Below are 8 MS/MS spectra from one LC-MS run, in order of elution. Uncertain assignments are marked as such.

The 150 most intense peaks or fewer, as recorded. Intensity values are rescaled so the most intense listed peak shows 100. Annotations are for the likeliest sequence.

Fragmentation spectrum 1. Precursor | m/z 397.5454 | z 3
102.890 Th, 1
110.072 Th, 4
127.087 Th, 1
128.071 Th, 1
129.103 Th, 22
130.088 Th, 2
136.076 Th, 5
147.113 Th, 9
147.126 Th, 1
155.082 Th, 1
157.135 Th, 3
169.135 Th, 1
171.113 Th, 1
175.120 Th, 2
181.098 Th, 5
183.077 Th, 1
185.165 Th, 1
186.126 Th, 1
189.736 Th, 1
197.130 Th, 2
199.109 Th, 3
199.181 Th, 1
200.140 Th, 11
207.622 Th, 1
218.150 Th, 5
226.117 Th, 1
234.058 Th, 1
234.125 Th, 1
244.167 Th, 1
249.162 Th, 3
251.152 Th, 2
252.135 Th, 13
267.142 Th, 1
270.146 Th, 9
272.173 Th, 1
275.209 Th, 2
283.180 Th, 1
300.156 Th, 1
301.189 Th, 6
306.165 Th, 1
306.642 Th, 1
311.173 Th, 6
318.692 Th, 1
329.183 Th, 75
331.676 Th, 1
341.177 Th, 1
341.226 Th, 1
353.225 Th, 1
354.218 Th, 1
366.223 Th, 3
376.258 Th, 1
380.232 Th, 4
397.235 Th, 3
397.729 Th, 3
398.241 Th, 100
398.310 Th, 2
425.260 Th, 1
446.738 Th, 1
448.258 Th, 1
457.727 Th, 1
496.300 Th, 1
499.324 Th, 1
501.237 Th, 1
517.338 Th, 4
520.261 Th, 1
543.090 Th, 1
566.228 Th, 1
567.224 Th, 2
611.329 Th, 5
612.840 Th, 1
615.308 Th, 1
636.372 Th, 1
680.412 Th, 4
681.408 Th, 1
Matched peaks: no assignments
Ranked matches: no confident match

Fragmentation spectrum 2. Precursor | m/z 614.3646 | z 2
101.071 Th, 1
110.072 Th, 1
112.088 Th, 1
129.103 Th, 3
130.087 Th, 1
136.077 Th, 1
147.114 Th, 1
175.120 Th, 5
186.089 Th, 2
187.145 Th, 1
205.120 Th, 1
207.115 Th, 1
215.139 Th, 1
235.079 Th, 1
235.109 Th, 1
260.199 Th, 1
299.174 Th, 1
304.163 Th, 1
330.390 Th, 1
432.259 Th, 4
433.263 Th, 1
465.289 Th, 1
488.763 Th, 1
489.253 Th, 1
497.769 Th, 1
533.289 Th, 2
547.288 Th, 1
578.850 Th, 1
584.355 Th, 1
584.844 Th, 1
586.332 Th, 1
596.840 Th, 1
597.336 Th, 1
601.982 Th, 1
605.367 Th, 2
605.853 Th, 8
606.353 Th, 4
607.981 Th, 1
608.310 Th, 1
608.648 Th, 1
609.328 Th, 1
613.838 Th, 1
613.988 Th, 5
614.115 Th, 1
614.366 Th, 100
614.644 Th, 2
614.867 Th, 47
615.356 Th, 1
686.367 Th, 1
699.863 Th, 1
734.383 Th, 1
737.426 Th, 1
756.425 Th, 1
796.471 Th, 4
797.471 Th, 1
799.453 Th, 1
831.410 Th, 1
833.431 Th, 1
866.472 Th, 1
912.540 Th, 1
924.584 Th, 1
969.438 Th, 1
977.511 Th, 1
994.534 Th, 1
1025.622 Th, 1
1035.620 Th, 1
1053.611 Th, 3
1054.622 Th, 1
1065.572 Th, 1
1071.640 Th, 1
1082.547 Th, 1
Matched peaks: y1 at 175.12; y2 at 304.16; y3 at 432.26; y4 at 547.29; y7++ at 465.29; y9++ at 578.85; b2 at 186.09; b3 at 299.17; b7 at 796.47; b8 at 924.58; b9 at 1053.61; y5-NH3 at 686.37; y6-NH3 at 799.45; y7-NH3 at 912.54; y8-NH3 at 1025.62; precursor-H2O++ at 605.37; precursor-NH3++ at 605.85; precursor++ at 614.37; immonium R-NH3 at 112.09; y3 iso1 at 433.26; precursor-NH3++ iso1 at 606.35; precursor++ iso1 at 614.87; b7 iso1 at 797.47; b9 iso1 at 1054.62
Ranked matches: {"ANLLLRDKER": "strong, 95%"}
Formula: C52H94N18O16
Monoisotopic mass: 1226.7095 Da
Precursor error: +4.2 ppm
Backbone bonds with an ion: 7 of 9
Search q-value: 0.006
Order taken from the database: L4-R6

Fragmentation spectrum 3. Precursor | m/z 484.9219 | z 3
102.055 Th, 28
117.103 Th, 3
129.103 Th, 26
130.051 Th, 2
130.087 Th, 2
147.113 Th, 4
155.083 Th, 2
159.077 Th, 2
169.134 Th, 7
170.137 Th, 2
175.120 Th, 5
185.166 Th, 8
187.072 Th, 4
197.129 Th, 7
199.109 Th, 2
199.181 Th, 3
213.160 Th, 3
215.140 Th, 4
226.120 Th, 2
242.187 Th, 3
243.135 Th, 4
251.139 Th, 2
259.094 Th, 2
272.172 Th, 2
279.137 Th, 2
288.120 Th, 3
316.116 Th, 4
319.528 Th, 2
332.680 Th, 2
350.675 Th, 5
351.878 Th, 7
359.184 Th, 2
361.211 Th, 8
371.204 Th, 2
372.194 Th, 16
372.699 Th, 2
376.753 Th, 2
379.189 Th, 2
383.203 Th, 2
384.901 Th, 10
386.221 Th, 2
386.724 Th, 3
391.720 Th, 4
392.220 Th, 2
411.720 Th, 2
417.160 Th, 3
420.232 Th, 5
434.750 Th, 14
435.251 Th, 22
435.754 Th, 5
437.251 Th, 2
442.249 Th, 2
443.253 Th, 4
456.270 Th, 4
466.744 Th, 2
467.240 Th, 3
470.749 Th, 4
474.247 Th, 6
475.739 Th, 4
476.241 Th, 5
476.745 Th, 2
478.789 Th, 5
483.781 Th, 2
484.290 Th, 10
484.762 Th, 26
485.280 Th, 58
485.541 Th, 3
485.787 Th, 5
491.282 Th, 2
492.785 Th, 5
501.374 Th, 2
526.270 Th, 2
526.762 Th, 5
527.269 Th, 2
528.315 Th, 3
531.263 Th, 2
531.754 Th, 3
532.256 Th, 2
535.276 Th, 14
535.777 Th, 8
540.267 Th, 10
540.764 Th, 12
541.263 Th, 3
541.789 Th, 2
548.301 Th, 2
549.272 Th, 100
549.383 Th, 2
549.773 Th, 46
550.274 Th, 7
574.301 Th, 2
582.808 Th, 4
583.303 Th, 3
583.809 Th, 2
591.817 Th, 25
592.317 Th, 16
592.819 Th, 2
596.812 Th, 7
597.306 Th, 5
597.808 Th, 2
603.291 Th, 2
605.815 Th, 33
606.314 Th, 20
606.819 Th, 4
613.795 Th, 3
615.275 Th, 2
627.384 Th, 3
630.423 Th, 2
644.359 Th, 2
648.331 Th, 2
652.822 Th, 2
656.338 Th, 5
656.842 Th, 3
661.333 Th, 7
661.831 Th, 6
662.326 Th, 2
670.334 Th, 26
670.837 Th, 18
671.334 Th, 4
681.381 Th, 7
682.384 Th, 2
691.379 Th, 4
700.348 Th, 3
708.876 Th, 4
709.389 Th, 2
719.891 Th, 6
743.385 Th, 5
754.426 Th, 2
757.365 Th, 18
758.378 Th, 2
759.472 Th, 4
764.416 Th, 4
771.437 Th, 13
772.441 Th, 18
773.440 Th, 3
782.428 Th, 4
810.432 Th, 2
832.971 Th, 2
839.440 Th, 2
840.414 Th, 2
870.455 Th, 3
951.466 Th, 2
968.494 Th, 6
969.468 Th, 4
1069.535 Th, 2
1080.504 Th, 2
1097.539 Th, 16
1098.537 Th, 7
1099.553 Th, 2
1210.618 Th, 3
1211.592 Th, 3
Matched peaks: y1 at 147.11; y7 at 968.49; y8 at 1097.54; y8++ at 549.27; y9++ at 613.80; y10++ at 670.33; y1-H2O at 129.10; y1-NH3 at 130.09; y2-H2O at 242.19; y4-NH3 at 528.32; y5-NH3 at 691.38; y7-NH3 at 951.47; y7-H2O++ at 475.74; y7-NH3++ at 476.24; y8-NH3 at 1080.50; y8-H2O++ at 540.27; y8-NH3++ at 540.76; y10-H2O++ at 661.33; a2 at 199.18; immonium E at 102.06; y7-NH3++ iso1 at 476.75; y8-NH3++ iso1 at 541.26; y8++ iso1 at 549.77; y8++ iso2 at 550.27; y10-H2O++ iso1 at 661.83; y10++ iso1 at 670.84; y10++ iso2 at 671.33; y8 iso1 at 1098.54
Ranked matches: {"LLEEMEYREIK": "moderate, 80%"}

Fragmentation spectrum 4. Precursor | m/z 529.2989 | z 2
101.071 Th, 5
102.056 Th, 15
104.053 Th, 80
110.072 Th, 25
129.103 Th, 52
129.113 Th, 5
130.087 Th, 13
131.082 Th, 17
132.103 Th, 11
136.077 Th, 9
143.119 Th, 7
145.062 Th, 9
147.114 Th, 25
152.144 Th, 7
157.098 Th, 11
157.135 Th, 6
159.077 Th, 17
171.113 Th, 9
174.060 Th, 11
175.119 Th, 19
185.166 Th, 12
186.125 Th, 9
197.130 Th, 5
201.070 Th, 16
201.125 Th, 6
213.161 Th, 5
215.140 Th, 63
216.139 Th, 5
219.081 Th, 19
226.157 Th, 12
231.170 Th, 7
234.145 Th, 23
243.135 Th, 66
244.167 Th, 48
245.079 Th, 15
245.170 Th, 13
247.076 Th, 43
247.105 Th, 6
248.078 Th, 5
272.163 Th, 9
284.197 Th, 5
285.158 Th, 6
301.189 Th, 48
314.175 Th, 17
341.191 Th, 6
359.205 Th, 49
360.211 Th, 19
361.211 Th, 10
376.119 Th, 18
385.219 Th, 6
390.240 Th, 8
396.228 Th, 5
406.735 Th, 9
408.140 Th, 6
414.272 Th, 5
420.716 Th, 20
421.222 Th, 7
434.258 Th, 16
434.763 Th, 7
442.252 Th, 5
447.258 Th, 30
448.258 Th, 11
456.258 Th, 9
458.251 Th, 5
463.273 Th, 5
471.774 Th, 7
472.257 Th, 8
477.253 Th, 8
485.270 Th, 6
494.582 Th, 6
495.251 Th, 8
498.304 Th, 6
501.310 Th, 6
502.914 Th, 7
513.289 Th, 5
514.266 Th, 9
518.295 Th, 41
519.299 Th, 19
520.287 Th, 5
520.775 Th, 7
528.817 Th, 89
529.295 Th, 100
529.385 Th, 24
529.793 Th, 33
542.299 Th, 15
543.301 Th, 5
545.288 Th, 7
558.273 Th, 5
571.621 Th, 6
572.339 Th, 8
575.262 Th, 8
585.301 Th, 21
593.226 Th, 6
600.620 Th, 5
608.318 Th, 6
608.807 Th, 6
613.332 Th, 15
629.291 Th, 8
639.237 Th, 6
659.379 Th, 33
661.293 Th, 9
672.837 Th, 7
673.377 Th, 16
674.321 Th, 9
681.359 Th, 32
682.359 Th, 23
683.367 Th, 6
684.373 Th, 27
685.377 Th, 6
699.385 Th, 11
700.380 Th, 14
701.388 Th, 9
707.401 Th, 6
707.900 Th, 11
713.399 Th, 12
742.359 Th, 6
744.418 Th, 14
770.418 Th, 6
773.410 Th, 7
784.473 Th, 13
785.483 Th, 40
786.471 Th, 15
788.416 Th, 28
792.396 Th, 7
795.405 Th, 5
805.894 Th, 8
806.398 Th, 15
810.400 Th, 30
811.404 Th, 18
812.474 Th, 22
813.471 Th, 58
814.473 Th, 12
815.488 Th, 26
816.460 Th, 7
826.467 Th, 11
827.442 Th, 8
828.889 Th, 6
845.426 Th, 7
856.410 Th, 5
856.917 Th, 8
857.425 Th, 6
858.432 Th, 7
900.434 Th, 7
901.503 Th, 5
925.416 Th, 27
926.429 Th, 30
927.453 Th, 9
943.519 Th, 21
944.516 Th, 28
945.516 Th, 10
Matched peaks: y1 at 132.10; y2 at 231.17; y7 at 673.38; y8 at 744.42; y10 at 944.52; b2 at 243.14; b3 at 314.18; b9 at 827.44; y2-H2O at 213.16; b8-NH3 at 681.36; b9-NH3 at 810.40; a2 at 215.14; precursor-H2O++ at 520.29; precursor-NH3++ at 520.78; immonium E at 102.06; b8-NH3 iso1 at 682.36; b8-NH3 iso2 at 683.37; b9-NH3 iso1 at 811.40; y10 iso1 at 945.52
Ranked matches: {"IEAAGGKAEVI": "weak, 40%"}
Further peaks fit a co-eluting peptide: SALESASLPGK (2+, m/z 530.29): y1 at 147.11; b2 at 159.08; b3 at 272.16; y3 at 301.19; y4 at 414.27; y6 at 572.34; y7 at 659.38; y8 at 788.42; y9 at 901.50

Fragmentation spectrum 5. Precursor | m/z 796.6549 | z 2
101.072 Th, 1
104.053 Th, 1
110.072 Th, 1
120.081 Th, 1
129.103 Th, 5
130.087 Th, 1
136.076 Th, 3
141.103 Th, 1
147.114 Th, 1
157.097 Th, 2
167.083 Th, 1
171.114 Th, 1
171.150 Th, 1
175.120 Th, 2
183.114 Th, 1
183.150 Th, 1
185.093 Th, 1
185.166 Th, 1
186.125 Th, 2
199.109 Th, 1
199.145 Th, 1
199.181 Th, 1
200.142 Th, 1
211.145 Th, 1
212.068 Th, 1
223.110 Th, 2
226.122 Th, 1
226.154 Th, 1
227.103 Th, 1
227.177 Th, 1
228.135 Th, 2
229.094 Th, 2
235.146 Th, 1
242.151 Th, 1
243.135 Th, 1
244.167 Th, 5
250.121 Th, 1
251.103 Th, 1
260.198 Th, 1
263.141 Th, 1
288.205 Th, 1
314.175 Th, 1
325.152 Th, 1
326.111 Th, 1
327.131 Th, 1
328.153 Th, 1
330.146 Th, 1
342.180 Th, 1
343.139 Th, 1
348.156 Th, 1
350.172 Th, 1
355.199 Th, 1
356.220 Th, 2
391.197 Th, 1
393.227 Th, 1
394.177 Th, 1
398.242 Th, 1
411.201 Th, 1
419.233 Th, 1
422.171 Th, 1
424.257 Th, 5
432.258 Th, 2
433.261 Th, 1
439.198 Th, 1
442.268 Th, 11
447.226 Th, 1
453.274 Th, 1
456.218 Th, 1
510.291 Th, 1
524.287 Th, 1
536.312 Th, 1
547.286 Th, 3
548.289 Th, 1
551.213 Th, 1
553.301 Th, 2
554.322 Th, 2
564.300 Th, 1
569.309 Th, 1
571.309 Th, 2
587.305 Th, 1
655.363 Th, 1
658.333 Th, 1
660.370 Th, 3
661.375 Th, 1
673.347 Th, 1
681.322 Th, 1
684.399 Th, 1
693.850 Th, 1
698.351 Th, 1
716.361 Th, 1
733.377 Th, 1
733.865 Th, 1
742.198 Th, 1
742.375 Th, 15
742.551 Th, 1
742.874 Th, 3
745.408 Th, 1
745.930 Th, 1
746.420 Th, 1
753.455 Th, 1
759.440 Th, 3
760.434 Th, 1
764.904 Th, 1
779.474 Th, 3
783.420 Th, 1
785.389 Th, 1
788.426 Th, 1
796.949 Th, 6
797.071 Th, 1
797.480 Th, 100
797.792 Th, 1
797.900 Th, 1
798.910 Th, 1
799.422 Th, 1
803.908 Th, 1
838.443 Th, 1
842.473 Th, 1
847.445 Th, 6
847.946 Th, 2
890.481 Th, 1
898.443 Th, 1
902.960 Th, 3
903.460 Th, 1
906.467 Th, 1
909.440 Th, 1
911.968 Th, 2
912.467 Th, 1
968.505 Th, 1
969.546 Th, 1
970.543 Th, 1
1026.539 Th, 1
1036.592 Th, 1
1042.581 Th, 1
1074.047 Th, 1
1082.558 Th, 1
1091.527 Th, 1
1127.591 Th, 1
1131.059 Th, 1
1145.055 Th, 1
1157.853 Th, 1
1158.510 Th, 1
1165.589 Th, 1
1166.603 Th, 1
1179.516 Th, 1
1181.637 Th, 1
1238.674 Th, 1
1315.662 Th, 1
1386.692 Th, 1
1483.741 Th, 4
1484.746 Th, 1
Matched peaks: no assignments
Ranked matches: unknown

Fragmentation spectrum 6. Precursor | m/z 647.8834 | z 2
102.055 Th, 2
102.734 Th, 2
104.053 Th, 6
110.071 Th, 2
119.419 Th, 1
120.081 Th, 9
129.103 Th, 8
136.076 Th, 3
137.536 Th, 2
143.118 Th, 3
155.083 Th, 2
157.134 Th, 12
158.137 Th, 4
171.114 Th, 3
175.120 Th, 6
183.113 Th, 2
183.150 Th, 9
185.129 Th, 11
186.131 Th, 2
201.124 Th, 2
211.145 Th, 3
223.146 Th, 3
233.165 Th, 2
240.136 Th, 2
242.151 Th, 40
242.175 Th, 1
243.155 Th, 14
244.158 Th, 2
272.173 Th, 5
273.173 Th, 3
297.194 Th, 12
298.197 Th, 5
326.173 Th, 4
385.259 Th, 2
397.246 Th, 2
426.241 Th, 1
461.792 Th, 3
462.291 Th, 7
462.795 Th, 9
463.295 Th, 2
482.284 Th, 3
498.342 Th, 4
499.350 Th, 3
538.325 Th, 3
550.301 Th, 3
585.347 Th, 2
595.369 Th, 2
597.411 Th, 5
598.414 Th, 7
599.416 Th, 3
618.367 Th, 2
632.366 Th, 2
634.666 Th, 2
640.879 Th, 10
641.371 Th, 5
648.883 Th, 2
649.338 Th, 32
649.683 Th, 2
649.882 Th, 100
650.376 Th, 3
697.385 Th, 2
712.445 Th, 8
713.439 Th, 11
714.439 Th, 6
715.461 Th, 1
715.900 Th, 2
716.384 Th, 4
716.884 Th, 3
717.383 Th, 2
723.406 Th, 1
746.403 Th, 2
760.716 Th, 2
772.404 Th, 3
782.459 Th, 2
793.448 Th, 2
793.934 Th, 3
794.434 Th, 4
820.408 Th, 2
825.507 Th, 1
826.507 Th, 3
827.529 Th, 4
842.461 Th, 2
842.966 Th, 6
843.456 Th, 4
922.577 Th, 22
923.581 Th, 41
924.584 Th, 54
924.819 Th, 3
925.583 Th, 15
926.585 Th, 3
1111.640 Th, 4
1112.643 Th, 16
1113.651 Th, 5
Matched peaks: y1 at 175.12; y2 at 272.17; y3 at 385.26; y4 at 498.34; y8 at 825.51; b2 at 171.11; a2 at 143.12; immonium E at 102.06
Ranked matches: {"LGEGIGGGRLLPR": "weak, 40%"}

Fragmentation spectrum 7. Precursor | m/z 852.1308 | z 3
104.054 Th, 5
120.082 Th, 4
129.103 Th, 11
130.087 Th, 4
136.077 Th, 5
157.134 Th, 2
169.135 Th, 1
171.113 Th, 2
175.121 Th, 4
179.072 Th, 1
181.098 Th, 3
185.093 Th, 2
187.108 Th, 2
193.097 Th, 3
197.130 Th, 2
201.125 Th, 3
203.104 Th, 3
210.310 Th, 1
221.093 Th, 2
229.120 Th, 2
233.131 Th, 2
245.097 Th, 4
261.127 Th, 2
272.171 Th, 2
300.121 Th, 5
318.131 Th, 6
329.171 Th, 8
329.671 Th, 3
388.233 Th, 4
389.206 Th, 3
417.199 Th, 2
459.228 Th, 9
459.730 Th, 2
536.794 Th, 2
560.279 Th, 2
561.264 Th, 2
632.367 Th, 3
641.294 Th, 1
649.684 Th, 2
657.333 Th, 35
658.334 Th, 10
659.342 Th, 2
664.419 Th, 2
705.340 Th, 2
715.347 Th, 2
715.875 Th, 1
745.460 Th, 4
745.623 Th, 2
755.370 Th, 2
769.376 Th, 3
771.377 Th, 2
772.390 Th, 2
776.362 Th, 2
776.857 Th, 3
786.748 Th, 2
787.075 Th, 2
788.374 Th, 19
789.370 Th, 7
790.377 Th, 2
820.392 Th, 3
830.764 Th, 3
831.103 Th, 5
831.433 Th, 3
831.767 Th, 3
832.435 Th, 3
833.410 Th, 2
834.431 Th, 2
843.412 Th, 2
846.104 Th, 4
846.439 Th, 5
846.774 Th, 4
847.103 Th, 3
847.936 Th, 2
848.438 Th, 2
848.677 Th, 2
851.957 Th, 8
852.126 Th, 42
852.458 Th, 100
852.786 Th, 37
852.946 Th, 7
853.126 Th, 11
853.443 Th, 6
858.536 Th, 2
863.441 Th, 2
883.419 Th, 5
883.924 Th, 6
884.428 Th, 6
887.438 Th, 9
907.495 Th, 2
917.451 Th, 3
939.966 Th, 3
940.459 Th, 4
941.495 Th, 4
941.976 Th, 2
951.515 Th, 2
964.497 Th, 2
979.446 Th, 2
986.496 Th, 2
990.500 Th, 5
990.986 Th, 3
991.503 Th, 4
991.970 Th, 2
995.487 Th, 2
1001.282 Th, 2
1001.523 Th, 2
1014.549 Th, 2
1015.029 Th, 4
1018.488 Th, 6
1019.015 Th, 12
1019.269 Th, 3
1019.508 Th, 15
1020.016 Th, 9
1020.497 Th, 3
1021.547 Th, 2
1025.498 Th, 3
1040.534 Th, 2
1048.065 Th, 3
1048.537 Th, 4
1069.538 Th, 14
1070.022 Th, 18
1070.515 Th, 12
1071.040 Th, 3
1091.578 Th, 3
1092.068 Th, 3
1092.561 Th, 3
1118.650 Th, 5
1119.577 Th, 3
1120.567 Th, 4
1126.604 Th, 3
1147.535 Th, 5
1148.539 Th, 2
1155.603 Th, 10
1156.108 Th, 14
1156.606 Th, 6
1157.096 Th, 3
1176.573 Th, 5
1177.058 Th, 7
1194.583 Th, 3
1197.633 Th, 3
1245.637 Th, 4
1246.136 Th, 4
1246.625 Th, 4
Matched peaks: no assignments
Ranked matches: unidentified

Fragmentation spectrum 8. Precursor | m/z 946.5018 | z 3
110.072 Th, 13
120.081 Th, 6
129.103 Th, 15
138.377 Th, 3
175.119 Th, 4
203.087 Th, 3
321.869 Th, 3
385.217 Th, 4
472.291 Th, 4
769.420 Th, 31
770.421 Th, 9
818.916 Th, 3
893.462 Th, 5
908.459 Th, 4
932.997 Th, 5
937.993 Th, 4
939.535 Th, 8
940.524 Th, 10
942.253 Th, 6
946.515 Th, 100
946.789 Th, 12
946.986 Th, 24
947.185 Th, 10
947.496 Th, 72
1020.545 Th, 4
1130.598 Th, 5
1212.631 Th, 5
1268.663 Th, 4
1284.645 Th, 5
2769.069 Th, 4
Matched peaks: y1 at 175.12; y4 at 472.29; y7 at 769.42; y7++ at 385.22; y9 at 939.54; y23++ at 1268.66; b2 at 203.09; b11 at 1284.65; y7 iso1 at 770.42
Ranked matches: {"AMVLEDQLRVEVEDTGLGIPAESLPR": "strong, 90%"}
Formula: C122H205N33O42S
Monoisotopic mass: 2836.4641 Da
Precursor error: +6.9 ppm
Backbone bonds with an ion: 7 of 25
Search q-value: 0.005
Order taken from the database: A1-M2, L4-E11, V12-L17, G18-I19, P20-E22, S23-P25

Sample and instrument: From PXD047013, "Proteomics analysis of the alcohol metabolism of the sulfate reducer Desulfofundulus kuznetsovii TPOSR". The sample under study is from Desulfofundulus sp. TPOSR. Cell pellets sonicated in Tris-HCl, reduced (DTT), denatured (urea), alkylated (acrylamide), protein aggregation capture on magnetic beads, trypsin digestion, C8 cleanup; nanoLC C18 50 min gradient, Orbitrap Exploris 480 MS/MS, label-free quantification. Experimental condition: strain: TPOSR (DSM 110707); genome: GCF_011393055.1; material: cells; treatment: lactate (20 mM) as electron donor; time: mid-exponential phase. Enzyme: trypsin. How were the spectra acquired? On Orbitrap Exploris 480, using HCD.